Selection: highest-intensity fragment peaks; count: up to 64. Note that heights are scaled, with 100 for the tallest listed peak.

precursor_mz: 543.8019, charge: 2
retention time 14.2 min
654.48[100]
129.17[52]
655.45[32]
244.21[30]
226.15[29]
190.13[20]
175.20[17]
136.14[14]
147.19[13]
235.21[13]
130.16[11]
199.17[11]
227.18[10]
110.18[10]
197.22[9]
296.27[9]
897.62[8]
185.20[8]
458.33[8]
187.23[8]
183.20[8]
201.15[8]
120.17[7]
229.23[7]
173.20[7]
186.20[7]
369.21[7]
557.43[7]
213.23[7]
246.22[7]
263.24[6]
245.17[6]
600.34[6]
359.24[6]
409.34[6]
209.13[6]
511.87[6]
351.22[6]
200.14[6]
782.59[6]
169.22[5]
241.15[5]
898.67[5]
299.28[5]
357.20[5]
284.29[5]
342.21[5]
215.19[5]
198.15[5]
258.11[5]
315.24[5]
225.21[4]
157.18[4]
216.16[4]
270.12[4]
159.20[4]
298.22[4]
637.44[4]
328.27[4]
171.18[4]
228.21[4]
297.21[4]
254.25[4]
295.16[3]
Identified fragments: y1 +R at 175.20, y2 +A at 246.22, y3 +L at 359.24, y4 +V at 458.33, y5 +V at 557.43, y6 +P at 654.48, y7 +K at 782.59, y8 +D at 897.62, b1 +[+42.0106]-M[+15.9949] at 190.13, y1-H2O at 157.18, y2-NH3 at 229.23, y6-NH3 at 637.44, y6 M+1 at 655.45, y8 M+1 at 898.67
Sequence: [+42.0106]-M[+15.9949]DKPVVLAR
Assignment confidence: 99%
Modified residues: acetylation on the N-terminus and oxidation on M1; Calculated mass: 1085.5903 Da; Bond coverage: 8 of 8; Protein: Small ribosomal subunit protein eS28 (724531, A0A7M7GS09); Organism: Apis mellifera; Precursor neutral mass: 1085.589 Da

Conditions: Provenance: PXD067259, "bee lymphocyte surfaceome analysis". Species: Apis mellifera. Conditions of this sample: material: hemocytes; extract: cell-surface tryptic shaving peptides. The peptides result from digestion with trypsin. Fragmentation by HCD; spectra measured on Orbitrap Exploris 240. Low-resolution MS/MS; allow 0.5 m/z on fragment masses.